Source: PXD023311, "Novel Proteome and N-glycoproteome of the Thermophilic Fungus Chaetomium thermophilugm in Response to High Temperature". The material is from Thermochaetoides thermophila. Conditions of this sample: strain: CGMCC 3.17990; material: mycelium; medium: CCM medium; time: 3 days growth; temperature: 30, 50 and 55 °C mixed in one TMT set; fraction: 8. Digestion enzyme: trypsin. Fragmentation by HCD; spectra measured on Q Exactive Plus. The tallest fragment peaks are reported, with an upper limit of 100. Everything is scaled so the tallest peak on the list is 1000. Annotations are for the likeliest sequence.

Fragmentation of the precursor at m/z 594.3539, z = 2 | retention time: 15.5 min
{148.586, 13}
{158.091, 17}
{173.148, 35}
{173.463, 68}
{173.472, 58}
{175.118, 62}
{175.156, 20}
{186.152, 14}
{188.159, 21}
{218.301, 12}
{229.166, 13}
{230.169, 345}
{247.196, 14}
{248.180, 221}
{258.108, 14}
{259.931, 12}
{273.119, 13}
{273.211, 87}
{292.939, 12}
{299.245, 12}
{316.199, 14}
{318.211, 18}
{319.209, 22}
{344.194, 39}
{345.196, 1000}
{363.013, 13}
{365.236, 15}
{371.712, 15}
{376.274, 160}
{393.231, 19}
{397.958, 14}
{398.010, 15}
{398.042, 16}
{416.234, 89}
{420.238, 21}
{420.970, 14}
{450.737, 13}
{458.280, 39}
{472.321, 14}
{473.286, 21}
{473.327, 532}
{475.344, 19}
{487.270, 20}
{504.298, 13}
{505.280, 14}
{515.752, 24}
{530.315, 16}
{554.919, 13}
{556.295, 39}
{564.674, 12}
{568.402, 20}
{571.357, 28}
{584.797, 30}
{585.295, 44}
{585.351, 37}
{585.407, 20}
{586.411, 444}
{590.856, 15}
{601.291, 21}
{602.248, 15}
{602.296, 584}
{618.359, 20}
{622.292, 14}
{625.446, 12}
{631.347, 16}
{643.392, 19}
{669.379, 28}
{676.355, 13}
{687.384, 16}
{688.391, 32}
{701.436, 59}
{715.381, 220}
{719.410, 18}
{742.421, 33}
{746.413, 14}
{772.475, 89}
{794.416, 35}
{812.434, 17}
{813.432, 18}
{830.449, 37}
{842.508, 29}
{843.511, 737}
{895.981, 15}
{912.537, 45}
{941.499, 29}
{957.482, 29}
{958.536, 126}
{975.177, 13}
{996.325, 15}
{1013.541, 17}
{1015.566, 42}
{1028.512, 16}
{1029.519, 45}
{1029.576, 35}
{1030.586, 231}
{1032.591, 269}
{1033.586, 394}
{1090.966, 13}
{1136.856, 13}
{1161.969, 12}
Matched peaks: tag ion (230.169), AAD internal (258.108), b1 (345.196), y1 (376.274), b2 (416.234), y2 (473.327), b3 (487.270), y3-H2O (568.402), parent-H2O(2+) (585.351), y3 (586.411), b4 (602.296), a5 (687.384), y4 (701.436), b5 (715.381), y5 (772.475), b6-H2O (794.416), b6 (812.434), y6 (843.511)
Sequence: (+229.16)-N(+0.98)AADLPK(+229.16)
Probability correct: 0.99
Close rivals: none in contention
PTMs: a TMT 6/10/11-plex tag on the N-terminus, deamidation on N1 and a TMT 6/10/11-plex tag on K7
Bond coverage: 6 of 6
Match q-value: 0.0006
Taxon: Chaetomium thermophilum
Neutral mass: 1186.693 Da
Order taken from the database: none